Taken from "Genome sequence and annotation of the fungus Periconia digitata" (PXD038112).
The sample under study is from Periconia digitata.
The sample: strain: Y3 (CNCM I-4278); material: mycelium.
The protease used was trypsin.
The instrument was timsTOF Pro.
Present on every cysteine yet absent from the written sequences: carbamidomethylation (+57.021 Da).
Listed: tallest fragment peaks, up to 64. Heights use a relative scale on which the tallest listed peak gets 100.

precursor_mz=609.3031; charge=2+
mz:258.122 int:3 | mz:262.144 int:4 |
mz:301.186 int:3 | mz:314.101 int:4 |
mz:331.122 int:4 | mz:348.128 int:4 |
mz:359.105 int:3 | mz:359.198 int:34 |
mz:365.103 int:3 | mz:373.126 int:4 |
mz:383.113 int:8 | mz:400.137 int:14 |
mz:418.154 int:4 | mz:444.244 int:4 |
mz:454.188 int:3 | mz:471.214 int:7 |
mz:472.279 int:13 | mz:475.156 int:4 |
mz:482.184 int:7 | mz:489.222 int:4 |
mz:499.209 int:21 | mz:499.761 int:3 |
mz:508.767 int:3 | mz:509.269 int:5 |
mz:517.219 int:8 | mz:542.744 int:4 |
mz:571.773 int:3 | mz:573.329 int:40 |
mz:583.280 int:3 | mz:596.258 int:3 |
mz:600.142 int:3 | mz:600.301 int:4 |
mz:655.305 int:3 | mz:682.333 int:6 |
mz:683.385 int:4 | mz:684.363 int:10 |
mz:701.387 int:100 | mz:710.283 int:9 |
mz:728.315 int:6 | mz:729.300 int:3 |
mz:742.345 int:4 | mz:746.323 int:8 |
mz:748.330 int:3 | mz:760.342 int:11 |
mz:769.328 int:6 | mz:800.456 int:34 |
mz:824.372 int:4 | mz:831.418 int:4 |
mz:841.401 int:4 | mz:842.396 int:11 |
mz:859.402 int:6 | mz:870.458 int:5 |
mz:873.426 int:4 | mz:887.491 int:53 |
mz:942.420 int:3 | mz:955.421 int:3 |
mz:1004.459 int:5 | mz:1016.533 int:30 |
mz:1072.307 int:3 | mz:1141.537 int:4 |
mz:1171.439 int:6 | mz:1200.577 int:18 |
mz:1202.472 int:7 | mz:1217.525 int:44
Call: SNESVQTLPSR (prob. 99%)
Modified residues: none
Formula: C49H84N16O20
Calculated monoisotopic mass: 1216.6048 Da
Precursor error: -10.8 ppm
Matched intensity: 67%
Bonds covered: 8 of 10
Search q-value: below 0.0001
Order not shown by the fragments: S1-N2, S10-R11
Peaks accounted for:
ion	m/z
y_2	262.144
b_3-NH3	314.101
b_3	331.122
y_3	359.198
b_4-H2O	400.137
b_4	418.154
y_8^2	444.244
y_4	472.279
a_5	489.222
b_5-H2O	499.209
y_9-H2O^2	499.761
y_9^2	508.767
b_5	517.219
y_5	573.329
precursor-H2O^2	600.301
y_6-H2O	683.385
y_6-NH3	684.363
y_6	701.387
b_7-H2O	728.315
b_7-NH3	729.300
b_7	746.323
y_7	800.456
b_8-H2O	841.401
b_8-NH3	842.396
b_8	859.402
y_8-NH3	870.458
y_8	887.491
y_9	1016.533